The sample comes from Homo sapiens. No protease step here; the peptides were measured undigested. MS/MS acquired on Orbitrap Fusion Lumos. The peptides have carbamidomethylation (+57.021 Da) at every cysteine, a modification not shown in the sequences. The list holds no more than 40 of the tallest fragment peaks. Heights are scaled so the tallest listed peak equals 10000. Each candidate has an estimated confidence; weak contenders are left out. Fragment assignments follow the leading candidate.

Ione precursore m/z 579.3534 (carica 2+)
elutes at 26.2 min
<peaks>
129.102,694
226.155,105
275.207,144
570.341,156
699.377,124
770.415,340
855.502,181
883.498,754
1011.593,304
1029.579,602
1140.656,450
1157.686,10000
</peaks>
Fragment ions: [(275.207, "y(2) +KK"), (699.377, "b(6)"), (770.415, "b(7) +A"), (883.498, "b(8) +I"), (1011.593, "b(9) +K"), (129.102, "y(1)-H2O"), (855.502, "a(8)")]
Likeliest peptide: RTNEVVAIKK [90%]
PTMs: none
Chemical formula: C50H92N16O15
Theoretical neutral mass: 1156.6928 Da
Precursor mass error: -0.5 ppm
Share of listed intensity explained: 18%
Bond coverage: 4 of 9
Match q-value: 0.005
Source protein: Serine/threonine-protein kinase TAO1 (TAOK1, Q7L7X3)
Protein positions: 49-58
Order not shown by the fragments: R1-V6